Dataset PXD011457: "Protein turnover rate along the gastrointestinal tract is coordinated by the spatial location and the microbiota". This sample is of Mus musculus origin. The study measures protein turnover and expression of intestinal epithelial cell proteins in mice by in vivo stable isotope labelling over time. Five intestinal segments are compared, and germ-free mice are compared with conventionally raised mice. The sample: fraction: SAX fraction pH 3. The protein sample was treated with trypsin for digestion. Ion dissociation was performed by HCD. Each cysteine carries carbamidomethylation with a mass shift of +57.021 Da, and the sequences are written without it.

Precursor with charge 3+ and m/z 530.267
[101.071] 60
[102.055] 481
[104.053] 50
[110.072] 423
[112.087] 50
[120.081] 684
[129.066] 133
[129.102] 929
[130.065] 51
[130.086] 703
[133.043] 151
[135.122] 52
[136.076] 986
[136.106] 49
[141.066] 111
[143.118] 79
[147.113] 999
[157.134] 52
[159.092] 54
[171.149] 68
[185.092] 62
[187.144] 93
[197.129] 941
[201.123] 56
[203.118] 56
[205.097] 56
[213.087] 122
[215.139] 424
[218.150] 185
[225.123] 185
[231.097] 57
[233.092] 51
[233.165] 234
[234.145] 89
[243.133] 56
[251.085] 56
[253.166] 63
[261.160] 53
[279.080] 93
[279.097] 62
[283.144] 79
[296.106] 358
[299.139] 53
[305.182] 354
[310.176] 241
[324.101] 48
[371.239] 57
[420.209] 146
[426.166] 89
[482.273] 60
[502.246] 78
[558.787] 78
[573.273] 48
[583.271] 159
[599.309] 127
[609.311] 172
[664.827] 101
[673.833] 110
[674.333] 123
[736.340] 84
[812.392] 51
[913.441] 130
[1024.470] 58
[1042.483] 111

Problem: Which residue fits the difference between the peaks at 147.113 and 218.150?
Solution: The gap amounts to 71.037; the matching residue is alanine (A) at residue mass 71.037.

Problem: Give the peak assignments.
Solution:
y1 147.113
y2 218.150
y3 305.182
y4 420.209
y5 583.271
y8(2+) 502.246
y9(2+) 558.787
y10(2+) 609.311
y11(2+) 673.833
b2 243.133
y1-H2O 129.102
y1-NH3 130.086
y2-NH3 201.123
y11-H2O(2+) 664.827
b2-H2O 225.123
a1 102.055
a2 215.139
internal-ET-H2O 213.087
internal-ET 231.097
internal-YD 279.097
internal-TLR 371.239
imm. R-NH3 112.087
imm. Y 136.076
y11(2+) iso1 674.333

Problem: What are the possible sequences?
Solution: ELETLRTYYDSAK
Estimated confidence: confident, 99%